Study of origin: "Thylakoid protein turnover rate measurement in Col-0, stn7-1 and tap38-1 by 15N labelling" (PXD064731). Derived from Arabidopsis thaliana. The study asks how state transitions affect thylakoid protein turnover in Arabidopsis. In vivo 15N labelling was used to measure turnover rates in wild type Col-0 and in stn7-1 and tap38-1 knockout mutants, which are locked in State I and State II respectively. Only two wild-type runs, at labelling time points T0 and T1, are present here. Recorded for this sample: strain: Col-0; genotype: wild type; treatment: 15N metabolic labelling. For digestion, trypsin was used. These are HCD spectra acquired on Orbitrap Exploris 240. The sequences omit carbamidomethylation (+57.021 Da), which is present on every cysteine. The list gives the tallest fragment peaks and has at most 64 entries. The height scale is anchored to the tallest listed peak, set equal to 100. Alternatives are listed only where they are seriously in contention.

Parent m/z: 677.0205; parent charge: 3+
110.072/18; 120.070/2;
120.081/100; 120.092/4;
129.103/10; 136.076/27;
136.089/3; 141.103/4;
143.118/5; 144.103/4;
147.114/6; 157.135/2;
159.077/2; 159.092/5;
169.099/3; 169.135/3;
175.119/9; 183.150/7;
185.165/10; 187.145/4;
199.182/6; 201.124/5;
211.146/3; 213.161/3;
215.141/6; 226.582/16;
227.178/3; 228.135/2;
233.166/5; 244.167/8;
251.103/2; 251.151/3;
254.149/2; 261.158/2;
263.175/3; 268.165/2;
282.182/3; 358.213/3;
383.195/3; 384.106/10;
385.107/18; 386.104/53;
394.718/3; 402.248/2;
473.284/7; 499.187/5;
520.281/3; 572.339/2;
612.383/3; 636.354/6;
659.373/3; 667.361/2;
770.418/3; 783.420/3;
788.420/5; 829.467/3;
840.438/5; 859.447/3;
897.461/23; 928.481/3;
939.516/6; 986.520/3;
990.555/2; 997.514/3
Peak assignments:
Imm-F	120.08
Imm-Y	136.08
int. AS	159.08
y1	175.12
a2	183.15
int. LT-28	187.15
b2	211.15
int. LT	215.14
int. IN	228.14
int. IF-28	233.17
int. IF	261.16
b3	358.21
y3	402.25
y4	473.28
b5	572.34
y5	636.35
b6	659.37
b7-18	770.42
y6	783.42
b7	788.42
y7	840.44
b8	859.45
y8	897.46
b9-18	928.48
Ranking:
1. PIFLTSEASSVGGFYAINR	0.99
Mods: none | Share of listed intensity explained: 48% | Bond coverage: 13 of 18